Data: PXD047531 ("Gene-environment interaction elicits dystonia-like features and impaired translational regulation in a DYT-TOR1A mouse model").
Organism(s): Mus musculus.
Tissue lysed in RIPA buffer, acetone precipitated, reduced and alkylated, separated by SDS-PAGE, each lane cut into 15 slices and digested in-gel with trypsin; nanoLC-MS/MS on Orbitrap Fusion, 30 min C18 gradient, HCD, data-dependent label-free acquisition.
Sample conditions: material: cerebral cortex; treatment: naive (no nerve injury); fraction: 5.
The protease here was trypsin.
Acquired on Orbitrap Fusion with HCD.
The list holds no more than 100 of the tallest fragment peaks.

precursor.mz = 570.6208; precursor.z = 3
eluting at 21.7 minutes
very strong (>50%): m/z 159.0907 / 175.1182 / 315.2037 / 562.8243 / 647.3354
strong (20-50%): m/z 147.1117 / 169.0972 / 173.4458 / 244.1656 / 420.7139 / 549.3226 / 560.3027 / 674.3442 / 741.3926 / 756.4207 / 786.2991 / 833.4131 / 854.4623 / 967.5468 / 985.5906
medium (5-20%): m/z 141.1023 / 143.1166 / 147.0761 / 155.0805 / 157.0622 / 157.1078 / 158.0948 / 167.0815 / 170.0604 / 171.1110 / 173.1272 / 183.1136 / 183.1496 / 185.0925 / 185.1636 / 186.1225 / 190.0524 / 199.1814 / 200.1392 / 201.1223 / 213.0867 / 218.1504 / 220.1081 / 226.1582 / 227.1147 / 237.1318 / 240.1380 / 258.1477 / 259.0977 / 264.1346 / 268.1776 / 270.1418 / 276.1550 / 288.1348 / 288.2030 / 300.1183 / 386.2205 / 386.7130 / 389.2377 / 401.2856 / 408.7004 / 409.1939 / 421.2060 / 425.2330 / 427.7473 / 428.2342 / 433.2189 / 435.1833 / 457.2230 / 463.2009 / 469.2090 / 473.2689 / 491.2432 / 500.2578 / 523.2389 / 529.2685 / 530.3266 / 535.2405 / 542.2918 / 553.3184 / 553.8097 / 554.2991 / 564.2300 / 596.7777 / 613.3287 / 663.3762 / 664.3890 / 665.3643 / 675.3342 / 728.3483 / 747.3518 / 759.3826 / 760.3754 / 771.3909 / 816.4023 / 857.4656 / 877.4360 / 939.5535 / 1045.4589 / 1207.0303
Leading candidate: GKKPSDYTWSSSAPAK (0.99)
Modified residues: none | Calculated mass: 1708.8420 Da | Error: -0.9 ppm | Protein match: Ankyrin repeat and SOCS box protein 13 (Asb13, Q8VBX0) | Protein's organism: Mus musculus
Fragment matches: y1 (147.1117) | immonium W (159.0907) | b2-NH3 (169.0972) | b2 (186.1225) | y2-H2O (200.1392) | y2-NH3 (201.1223) | y2 (218.1504) | int. PSD (300.1183) | y3 (315.2037) | y8-NH3 2+ (408.7004) | y5 (473.2689) | y6-H2O (542.2918) | y6 (560.3027) | int. PSDYT (564.2300) | b6 (613.3287) | y7 (647.3354) | y8-NH3 (816.4023) | y8 (833.4131) | b8 (877.4360)